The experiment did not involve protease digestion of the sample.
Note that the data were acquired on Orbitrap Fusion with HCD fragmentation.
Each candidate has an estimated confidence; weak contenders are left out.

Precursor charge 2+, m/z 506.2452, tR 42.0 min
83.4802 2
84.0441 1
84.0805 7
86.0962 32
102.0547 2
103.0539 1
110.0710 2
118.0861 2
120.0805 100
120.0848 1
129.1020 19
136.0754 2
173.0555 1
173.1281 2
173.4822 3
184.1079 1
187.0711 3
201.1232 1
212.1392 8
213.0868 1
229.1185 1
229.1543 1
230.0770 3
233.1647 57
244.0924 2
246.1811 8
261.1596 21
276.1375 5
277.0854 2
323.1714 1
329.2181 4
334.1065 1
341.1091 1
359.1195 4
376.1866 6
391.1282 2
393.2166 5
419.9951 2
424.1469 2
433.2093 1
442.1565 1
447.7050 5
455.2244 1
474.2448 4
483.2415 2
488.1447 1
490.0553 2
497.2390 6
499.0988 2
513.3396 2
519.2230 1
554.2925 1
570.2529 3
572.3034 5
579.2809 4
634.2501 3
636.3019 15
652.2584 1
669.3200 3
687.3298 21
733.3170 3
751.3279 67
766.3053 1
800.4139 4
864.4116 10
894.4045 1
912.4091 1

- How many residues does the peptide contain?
  9 residues.

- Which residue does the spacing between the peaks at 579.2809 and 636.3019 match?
  A gap of 57.0210 fits glycine (G), residue mass 57.0215.

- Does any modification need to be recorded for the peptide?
  Yes - oxidation on M7.

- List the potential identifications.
  FLDGGEM[Oxidation]KV
P(correct): 99%

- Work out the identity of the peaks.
  E-H2O immonium	84.04
K-NH3 immonium	84.08
L/I immonium	86.10
E immonium	102.05
y1	118.09
F immonium	120.08
int. DG	173.06
int. GE	187.07
int. LD-CO	201.12
int. LD	229.12
y2-NH3	229.15
int. DGG	230.08
a2	233.16
int. GGE	244.09
y2	246.18
b2	261.16
int. M[Oxidation]K	276.14
int. EM[Oxidation]	277.09
y3-CH4SO	329.22
int. GEM[Oxidation]	334.11
int. DGGE	359.12
b3	376.19
int. GGEM[Oxidation]	391.13
y3	393.22
b4	433.21
b8^2+	447.71
p-CH4SO^2+	474.24
p-H2O^2+	497.24
y6-CH4SO	572.30
y5	579.28
y6	636.30
y7-CH4SO	687.33
y7-H2O	733.32
y7	751.33
b7	766.31
y8-CH4SO	800.41
y8	864.41
b8	894.40

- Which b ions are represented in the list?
  b2, b3, b4, b7 and b8.

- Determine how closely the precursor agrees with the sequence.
  Against the calculated m/z of 506.2444, the error is +1.5 ppm.